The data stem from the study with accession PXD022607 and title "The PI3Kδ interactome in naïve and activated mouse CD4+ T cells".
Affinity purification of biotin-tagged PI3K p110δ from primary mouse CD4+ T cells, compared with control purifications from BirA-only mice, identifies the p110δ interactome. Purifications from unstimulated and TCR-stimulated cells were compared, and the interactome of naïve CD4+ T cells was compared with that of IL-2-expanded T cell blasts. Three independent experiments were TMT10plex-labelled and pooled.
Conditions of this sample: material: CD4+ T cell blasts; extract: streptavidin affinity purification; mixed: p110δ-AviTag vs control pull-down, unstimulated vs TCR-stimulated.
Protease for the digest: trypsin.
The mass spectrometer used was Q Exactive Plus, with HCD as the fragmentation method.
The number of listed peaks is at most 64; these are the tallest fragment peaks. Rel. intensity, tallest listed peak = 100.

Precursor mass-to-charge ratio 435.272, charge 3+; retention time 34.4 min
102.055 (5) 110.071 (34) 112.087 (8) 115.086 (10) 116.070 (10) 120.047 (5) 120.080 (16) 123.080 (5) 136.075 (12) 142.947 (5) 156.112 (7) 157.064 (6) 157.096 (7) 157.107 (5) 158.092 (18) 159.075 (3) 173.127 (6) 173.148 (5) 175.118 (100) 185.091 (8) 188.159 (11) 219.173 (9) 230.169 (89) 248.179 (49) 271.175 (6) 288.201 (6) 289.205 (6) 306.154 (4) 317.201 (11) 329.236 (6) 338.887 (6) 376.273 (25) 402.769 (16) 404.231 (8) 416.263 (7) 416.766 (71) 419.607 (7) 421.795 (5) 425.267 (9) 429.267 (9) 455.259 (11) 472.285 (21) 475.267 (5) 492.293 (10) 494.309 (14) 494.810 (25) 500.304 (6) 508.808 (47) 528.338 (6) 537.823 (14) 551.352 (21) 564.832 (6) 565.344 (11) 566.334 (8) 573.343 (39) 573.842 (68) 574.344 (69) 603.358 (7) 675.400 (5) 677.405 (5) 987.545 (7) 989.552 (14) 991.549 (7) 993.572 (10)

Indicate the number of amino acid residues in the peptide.
Residues: 8.

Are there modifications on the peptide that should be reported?
Yes, this peptide carries a TMT 6/10/11-plex tag on the N-terminus and a TMT 6/10/11-plex tag on K4.

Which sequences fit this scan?
1. (tmt)-SSAK(tmt)PSIR, 0.99

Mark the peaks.
- y1, 175.118
- y2, 288.201
- y4, 472.285
- y7(2+), 494.309
- b1, 317.201
- b2, 404.231
- b3, 475.267
- b4(2+), 416.766
- b6(2+), 508.808
- b7(2+), 565.344
- y1-18, 157.107
- y1-17, 158.092
- y2-17, 271.175
- y4-17, 455.259
- a1, 289.205
- prec-18(3+), 429.267
- immonium R-17, 112.087
- tag ion, 230.169

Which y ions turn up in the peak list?
y1, y2, y4 and y7.

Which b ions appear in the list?
b1, b2, b3, b4, b6 and b7.

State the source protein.
Protein CLEC16A (Clec16a, Q80U30), residues 356 to 363.